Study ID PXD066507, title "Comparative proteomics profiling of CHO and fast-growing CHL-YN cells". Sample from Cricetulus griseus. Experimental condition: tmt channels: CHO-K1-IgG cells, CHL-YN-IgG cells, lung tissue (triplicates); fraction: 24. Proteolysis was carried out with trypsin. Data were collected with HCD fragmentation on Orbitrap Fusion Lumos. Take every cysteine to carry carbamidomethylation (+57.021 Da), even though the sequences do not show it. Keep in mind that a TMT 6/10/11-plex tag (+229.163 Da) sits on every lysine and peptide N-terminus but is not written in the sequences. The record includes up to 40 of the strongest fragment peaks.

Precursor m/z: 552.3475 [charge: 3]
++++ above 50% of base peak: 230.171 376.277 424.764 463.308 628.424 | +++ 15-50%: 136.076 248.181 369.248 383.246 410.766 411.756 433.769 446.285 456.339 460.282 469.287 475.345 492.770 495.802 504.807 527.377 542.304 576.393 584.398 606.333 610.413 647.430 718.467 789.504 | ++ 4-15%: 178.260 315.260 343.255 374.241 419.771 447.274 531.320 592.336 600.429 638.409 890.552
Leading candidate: LLATHTAAALSK - 99%
PTMs: only the fixed ones
Chemical formula: C69[13C]8H133N17[15N]2O20
Calculated monoisotopic mass: 1654.0183 Da
Share of listed intensity explained: 76%
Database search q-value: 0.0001
Protein: NADH dehydrogenase [ubiquinone] flavoprotein 3, mitochondrial (Ndufv3, G3HLE5)
Observed mass: 1654.021 Da
Order not shown by the fragments: none
Assigned peaks:
  230.17 whole tag
  315.26 a1+
  343.26 b1+
  374.24 b5-H2O++
  376.28 y1+
  383.25 b5++
  424.76 b6-H2O++
  433.77 b6++
  446.29 y2-NH3+
  456.34 b2+
  460.28 b7-H2O++
  463.31 y2+
  469.29 b7++
  495.80 b8-H2O++
  504.81 b8++
  527.38 b3+
  531.32 b9-H2O++
  576.39 y3+
  600.43 a4+
  610.41 b4-H2O+
  628.42 b4+
  647.43 y4+
  718.47 y5+
  789.50 y6+
  890.55 y7+